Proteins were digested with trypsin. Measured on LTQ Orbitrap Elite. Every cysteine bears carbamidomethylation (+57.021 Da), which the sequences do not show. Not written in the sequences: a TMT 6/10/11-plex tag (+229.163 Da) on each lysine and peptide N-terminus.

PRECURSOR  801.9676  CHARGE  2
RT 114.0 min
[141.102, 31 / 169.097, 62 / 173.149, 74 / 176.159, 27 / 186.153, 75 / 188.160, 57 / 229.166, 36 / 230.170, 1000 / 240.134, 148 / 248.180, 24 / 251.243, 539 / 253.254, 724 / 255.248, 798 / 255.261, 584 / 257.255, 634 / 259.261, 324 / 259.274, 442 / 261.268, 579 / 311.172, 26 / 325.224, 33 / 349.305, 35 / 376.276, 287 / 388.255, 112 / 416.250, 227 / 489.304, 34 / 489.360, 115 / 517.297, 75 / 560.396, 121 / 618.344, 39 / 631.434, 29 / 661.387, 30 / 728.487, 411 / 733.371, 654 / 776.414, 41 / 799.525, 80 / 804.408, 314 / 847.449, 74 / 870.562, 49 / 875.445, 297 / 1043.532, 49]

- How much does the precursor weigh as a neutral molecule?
  Neutral mass: 1601.921 Da; formula: (m/z − 1.00728) × 2.

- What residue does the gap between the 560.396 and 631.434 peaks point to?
  Observed difference: 71.038. Matching residue: alanine (A). Residue mass: 71.037.

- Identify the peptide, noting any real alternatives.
  1. WTTDAAPAAIK, secure

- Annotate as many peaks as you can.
  * 230.170 = whole tag
* 240.134 = AAP internal
* 311.172 = AAPA internal
* 376.276 = y1
* 388.255 = a1
* 416.250 = b1
* 489.304 = a2
* 489.360 = y2
* 517.297 = b2
* 560.396 = y3
* 618.344 = b3
* 631.434 = y4
* 728.487 = y5
* 733.371 = b4
* 776.414 = a5
* 799.525 = y6
* 804.408 = b5
* 847.449 = a6
* 870.562 = y7
* 875.445 = b6
* 1043.532 = b8